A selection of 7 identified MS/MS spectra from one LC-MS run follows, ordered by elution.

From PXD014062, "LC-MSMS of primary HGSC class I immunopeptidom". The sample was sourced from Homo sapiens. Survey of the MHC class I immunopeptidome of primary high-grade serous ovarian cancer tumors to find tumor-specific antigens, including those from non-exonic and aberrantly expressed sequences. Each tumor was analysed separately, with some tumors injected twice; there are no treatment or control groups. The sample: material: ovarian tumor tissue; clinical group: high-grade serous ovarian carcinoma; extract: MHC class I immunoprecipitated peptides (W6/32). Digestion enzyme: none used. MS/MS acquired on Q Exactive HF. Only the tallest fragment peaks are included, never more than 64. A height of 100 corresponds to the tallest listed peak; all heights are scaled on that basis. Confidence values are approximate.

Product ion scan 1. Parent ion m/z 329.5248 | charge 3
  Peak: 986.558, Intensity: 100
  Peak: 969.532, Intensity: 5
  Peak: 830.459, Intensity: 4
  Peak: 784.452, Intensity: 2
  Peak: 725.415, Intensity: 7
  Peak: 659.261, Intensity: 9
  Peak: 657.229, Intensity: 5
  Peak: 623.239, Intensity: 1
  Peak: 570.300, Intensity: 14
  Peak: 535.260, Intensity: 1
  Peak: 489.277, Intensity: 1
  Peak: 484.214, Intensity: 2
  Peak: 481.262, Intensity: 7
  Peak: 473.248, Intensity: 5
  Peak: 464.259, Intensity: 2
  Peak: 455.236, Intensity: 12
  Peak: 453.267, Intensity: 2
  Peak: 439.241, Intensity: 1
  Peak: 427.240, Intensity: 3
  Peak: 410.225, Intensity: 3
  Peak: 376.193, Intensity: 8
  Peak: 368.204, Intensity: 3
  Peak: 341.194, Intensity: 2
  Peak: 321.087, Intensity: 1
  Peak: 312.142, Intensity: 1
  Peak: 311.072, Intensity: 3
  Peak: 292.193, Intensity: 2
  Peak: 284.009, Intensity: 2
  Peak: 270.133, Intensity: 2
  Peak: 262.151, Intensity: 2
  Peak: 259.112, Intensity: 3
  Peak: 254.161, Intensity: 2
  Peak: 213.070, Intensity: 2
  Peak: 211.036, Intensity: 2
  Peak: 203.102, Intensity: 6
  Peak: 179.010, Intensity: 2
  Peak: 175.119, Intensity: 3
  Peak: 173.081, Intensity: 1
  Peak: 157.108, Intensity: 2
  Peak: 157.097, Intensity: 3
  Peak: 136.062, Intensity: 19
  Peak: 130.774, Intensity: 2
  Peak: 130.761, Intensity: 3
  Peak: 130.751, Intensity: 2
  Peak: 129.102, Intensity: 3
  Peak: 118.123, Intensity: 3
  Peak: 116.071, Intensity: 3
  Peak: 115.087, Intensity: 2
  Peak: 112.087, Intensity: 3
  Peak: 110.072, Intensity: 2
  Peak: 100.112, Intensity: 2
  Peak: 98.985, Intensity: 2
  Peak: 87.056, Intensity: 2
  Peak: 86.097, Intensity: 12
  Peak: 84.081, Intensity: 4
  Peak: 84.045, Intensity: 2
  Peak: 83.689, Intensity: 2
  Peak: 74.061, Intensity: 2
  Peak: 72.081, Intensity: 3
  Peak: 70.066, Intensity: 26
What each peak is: 86.10 = L/I immonium, 87.06 = N immonium, 112.09 = R-17 immonium, 157.11 = b2(2+), 175.12 = y1, 262.15 = y2, 376.19 = y3, 410.23 = b4-17, 481.26 = b5-17, 489.28 = y4, 725.42 = b7, 830.46 = y8, 986.56 = precursor
Plausible peptides:
1. RRGGAINSR: 90%
Elemental formula: C38H71N19O12
Theoretical neutral mass: 985.5530 Da
Taxon: Homo sapiens
Order not fixed by the main ion series: G3-A5

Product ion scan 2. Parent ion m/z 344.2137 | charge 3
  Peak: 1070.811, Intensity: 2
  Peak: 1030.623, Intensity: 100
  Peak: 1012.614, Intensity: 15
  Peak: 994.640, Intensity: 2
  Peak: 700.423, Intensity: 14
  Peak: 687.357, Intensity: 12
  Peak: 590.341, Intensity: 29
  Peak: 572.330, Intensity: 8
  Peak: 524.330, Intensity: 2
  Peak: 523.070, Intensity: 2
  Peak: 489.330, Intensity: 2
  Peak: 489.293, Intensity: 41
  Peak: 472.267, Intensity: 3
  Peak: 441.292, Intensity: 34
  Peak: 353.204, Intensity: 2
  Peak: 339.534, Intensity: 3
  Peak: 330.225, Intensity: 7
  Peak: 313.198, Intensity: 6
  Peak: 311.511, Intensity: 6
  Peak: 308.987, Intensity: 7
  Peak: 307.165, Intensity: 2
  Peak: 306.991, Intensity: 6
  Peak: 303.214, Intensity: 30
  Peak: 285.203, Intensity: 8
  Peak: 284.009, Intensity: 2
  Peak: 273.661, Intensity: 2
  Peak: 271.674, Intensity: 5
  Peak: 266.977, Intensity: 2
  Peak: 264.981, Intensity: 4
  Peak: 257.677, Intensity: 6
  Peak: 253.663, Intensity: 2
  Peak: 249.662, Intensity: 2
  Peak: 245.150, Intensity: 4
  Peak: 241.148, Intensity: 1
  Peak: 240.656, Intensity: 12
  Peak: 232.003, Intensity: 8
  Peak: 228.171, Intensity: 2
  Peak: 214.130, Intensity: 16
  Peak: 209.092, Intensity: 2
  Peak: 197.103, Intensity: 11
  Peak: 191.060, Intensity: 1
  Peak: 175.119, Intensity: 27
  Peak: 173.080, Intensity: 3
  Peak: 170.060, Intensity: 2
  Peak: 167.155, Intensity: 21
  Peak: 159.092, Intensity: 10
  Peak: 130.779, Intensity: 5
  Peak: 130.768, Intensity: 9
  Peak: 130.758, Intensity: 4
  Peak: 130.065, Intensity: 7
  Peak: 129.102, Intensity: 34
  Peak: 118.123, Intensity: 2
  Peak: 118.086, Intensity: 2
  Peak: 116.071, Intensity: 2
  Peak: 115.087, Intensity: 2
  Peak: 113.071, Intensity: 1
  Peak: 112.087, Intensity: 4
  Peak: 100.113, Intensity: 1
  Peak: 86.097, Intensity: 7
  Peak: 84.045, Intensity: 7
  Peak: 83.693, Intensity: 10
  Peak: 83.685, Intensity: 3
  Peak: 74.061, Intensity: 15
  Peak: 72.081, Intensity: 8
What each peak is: 72.08 = V immonium, 74.06 = T immonium, 112.09 = R-17 immonium, 159.09 = W immonium, 175.12 = y1, 197.10 = b2-17, 214.13 = b2, 228.17 = VK internal, 245.15 = y3(2+), 271.67 = b5(2+), 285.20 = a3, 303.21 = y2, 313.20 = b3, 441.29 = b4, 472.27 = y3-17, 489.29 = y3, 524.33 = b5-18, 572.33 = y4-18, 590.34 = y4, 700.42 = y5-18, 1030.62 = precursor
Plausible peptides:
1. GRVKTWKR: 99%
Elemental formula: C46H79N17O10
Theoretical neutral mass: 1029.6196 Da
Order not fixed by the main ion series: G1-R2

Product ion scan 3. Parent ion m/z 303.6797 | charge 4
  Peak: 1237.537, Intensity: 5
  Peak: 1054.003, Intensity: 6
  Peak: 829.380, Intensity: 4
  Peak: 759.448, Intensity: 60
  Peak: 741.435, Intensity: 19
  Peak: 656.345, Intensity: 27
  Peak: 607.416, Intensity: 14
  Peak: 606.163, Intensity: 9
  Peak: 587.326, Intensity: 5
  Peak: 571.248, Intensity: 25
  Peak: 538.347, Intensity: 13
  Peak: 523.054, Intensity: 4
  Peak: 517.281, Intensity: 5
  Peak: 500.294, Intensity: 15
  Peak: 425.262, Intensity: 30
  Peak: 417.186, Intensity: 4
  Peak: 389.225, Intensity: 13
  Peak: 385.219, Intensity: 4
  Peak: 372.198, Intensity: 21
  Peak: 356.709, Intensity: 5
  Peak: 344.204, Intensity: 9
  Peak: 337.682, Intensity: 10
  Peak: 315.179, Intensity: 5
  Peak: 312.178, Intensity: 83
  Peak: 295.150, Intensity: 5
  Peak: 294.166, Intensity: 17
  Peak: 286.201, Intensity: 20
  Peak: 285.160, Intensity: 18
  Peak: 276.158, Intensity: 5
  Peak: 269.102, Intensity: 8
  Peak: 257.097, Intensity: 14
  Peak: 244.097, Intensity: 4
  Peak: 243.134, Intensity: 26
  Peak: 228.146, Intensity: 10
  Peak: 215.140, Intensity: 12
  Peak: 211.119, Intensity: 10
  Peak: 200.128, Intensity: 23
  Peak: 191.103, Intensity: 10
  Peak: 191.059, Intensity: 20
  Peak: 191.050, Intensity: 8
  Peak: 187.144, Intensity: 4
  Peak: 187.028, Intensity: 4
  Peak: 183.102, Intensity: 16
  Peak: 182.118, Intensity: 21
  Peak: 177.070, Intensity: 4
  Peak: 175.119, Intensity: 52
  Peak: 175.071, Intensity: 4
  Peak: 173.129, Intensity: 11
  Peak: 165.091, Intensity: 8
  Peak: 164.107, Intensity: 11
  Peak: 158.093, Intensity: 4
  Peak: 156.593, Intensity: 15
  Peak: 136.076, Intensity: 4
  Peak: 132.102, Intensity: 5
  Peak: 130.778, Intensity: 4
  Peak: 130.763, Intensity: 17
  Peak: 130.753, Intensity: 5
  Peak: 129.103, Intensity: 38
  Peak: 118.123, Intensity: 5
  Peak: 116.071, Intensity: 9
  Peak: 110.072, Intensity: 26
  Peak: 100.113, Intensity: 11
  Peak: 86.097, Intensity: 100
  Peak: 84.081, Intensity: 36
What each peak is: 84.08 = K-17 immonium, 86.10 = L/I immonium, 110.07 = H immonium, 156.59 = y2(2+), 158.09 = b3(2+), 175.07 = SS internal, 175.12 = y1, 211.12 = b2-17, 228.15 = b2, 285.16 = b6-18(2+), 294.17 = b6(2+), 295.15 = y2-17, 312.18 = y2, 315.18 = b3, 337.68 = b7(2+), 344.20 = a4, 356.71 = y6(2+), 372.20 = b4, 385.22 = b8-18(2+), 425.26 = y3, 500.29 = b5, 538.35 = y4, 587.33 = b6, 656.35 = b7-18
Plausible peptides:
1. ARSGKSSLIHR: 99%
Elemental formula: C50H90N20O15
Theoretical neutral mass: 1210.6895 Da
Taxon: Homo sapiens
Order not fixed by the main ion series: A1-R2

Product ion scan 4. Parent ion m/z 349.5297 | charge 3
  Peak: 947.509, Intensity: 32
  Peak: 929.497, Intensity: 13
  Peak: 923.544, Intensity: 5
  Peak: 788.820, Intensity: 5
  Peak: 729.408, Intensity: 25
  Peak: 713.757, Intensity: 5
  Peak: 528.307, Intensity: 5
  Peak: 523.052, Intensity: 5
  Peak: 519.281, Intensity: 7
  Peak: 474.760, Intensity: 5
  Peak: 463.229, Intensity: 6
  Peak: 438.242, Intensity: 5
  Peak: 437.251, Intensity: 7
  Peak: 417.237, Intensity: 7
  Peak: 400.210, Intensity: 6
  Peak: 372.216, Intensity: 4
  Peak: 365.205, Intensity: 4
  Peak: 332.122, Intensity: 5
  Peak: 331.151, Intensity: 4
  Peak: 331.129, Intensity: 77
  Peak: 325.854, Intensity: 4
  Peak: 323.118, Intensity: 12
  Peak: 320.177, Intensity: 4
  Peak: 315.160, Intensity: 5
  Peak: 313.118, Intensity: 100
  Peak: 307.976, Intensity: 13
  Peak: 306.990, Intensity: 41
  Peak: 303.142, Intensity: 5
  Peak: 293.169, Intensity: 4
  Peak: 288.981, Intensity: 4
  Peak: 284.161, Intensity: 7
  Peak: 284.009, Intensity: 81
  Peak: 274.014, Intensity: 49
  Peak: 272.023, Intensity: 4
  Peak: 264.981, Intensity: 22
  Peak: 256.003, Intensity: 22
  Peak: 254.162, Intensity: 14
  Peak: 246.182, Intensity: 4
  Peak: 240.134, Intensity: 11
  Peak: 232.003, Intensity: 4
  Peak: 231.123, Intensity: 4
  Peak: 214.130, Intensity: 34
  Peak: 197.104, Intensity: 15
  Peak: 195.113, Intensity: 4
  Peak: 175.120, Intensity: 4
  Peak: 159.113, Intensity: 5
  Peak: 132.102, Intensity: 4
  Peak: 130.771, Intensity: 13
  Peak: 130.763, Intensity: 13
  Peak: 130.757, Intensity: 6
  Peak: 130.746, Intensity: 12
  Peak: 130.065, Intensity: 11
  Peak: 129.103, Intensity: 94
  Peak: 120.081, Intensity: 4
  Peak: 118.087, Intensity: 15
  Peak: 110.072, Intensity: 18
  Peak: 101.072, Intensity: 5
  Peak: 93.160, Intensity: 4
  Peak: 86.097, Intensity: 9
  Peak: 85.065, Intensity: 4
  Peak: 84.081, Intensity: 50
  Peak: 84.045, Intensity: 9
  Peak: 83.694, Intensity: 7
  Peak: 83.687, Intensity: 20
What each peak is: 84.05 = E-18 immonium, 84.08 = K-17 immonium, 118.09 = y1, 197.10 = b2-17, 214.13 = b2, 246.18 = y2, 284.16 = b5-18(2+), 293.17 = b5(2+), 372.22 = a3, 400.21 = b3, 417.24 = y7(2+), 519.28 = y5, 528.31 = b4, 929.50 = b8
Plausible peptides:
1. GRWKGSEKV: 90%
Elemental formula: C46H75N15O13
Theoretical neutral mass: 1045.5669 Da
Taxon: Homo sapiens
Order not fixed by the main ion series: G1-R2, S6-E7

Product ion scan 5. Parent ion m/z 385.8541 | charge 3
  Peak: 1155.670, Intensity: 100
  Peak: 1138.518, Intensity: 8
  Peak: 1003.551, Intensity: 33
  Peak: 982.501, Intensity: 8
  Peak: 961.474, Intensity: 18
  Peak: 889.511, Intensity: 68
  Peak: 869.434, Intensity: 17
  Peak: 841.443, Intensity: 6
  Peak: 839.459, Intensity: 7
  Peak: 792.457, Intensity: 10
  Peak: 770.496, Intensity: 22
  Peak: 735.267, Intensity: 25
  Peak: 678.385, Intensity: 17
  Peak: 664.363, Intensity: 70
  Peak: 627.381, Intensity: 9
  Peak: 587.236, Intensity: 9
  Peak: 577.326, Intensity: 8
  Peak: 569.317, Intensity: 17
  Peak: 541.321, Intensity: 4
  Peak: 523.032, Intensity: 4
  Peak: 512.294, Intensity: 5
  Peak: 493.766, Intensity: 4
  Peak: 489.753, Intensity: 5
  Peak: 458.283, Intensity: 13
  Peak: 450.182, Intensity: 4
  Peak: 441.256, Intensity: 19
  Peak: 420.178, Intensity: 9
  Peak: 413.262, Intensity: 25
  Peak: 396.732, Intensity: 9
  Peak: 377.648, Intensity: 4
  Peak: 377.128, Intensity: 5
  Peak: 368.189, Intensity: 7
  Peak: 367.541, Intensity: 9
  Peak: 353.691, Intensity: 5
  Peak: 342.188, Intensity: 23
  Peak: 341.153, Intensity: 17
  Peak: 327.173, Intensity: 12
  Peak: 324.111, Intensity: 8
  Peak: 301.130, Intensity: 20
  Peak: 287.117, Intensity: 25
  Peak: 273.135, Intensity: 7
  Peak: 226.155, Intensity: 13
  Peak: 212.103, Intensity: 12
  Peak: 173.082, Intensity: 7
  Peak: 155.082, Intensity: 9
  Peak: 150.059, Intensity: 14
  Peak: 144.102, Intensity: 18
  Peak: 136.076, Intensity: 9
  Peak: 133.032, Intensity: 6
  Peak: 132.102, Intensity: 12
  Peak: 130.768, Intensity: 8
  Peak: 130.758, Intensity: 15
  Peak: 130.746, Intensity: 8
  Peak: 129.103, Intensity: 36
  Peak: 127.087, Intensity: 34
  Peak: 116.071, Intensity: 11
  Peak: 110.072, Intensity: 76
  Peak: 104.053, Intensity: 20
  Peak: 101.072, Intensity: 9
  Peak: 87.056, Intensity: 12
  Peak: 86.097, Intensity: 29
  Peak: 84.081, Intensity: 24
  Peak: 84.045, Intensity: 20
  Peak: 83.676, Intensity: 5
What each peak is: 84.05 = Q-17 immonium, 87.06 = N immonium, 101.07 = Q immonium, 104.05 = M immonium, 110.07 = H immonium, 136.08 = Y immonium, 150.06 = y1, 287.12 = y2, 342.19 = b3, 353.69 = b6(2+), 413.26 = a4, 441.26 = b4, 450.18 = y3, 541.32 = a5, 569.32 = b5, 587.24 = y4, 841.44 = a7, 869.43 = b7
Plausible peptides:
1. ARNVQHYHM: 99%
Elemental formula: C49H74N18O13S
Theoretical neutral mass: 1154.5403 Da
Taxon: Homo sapiens
Order not fixed by the main ion series: A1-N3
Probable co-eluting peptide: GPNPKSSRTTL (3+, m/z 386.55): 132.10 = y1, 155.08 = b2, 577.33 = y5, 664.36 = y6, 792.46 = y7, 889.51 = y8, 1003.55 = y9

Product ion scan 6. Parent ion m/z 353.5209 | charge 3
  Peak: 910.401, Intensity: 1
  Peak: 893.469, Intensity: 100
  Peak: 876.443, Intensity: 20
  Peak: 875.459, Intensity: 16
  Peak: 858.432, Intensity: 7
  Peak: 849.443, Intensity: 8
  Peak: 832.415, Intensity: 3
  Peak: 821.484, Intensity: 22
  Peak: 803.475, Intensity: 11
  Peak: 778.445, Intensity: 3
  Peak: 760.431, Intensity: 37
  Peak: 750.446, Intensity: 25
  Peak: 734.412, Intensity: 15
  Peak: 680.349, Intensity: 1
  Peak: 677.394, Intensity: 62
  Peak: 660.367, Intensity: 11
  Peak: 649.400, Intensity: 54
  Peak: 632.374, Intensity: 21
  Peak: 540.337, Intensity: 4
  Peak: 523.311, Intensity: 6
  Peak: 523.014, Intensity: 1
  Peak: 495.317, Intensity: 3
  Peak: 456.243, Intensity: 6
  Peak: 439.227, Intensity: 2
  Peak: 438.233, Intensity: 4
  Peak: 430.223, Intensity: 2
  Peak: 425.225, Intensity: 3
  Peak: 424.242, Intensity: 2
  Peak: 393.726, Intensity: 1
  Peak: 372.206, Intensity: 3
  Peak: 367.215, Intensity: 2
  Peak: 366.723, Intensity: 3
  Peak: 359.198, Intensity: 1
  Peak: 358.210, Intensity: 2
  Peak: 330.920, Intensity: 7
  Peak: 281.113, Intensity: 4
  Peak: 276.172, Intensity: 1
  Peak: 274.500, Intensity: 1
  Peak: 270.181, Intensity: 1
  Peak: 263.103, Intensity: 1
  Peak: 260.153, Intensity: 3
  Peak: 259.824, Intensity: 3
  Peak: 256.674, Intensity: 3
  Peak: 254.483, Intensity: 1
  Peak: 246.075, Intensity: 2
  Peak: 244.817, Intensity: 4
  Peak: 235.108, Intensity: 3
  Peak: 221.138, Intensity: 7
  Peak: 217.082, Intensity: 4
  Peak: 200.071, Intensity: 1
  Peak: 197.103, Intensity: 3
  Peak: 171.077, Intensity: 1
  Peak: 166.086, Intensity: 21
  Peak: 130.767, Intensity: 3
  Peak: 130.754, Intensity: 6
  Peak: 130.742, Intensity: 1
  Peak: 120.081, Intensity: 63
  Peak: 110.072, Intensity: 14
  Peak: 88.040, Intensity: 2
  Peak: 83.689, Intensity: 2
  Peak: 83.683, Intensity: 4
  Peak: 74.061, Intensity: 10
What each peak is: 74.06 = T immonium, 88.04 = D immonium, 110.07 = H immonium, 120.08 = F immonium, 166.09 = y1, 197.10 = b2-17, 217.08 = TD internal, 221.14 = b4(2+), 263.10 = y2-18, 281.11 = y2, 424.24 = b4-17, 438.23 = b8-18(2+), 523.31 = b5-17, 540.34 = b5, 649.40 = a6, 660.37 = b6-17, 677.39 = b6, 750.45 = a7, 760.43 = b7-18, 778.45 = b7, 875.46 = b8-18, 876.44 = b8-17, 893.47 = b8
Plausible peptides:
1. GRARVHTDF: 99%
Elemental formula: C45H71N17O13
Theoretical neutral mass: 1057.5417 Da
Order not fixed by the main ion series: G1-R4

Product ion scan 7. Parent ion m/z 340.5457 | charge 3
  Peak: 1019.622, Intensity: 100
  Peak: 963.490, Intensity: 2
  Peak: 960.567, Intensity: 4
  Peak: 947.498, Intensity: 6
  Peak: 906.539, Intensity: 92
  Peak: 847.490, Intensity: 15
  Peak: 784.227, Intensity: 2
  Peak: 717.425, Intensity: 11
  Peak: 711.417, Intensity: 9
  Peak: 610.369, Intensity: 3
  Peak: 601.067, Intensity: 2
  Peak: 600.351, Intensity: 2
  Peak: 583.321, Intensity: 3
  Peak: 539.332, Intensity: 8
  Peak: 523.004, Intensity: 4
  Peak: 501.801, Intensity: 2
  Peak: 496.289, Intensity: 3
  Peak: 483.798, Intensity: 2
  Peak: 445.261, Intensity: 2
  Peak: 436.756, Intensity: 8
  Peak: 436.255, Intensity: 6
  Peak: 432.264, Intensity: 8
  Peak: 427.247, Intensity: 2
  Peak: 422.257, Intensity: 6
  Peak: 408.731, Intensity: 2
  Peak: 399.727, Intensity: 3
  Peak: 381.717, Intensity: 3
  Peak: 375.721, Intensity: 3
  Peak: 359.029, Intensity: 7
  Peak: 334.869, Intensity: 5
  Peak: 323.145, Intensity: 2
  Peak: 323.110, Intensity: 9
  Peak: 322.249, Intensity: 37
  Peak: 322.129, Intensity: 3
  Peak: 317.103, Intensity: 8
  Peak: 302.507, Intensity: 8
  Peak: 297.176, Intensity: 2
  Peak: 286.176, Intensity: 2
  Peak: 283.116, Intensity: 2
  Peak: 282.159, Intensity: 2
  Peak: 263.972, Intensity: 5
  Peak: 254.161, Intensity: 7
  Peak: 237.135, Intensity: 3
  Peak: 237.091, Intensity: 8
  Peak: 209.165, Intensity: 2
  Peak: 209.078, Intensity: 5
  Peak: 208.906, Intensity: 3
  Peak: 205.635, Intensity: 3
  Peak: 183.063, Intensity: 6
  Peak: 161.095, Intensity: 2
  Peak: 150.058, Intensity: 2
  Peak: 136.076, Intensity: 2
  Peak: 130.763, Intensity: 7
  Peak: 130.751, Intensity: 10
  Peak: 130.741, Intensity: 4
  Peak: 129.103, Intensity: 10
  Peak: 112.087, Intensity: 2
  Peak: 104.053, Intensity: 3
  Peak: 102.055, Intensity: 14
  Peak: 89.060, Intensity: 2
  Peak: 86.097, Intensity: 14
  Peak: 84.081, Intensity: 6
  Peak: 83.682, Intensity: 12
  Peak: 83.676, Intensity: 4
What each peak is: 86.10 = L/I immonium, 112.09 = R-17 immonium, 205.64 = b3(2+), 237.14 = b2-17, 254.16 = b2, 286.18 = y3, 297.18 = y6-17(2+), 334.87 = precursor-17(3+), 432.26 = y8(2+), 436.26 = b8-17(2+), 539.33 = y5, 610.37 = y6, 717.43 = b6-17, 1019.62 = precursor
Plausible peptides:
1. RPRAPRPGL: 90%
Elemental formula: C44H78N18O10
Theoretical neutral mass: 1018.6148 Da
Taxon: Homo sapiens
Order not fixed by the main ion series: P5-R6, P7-L9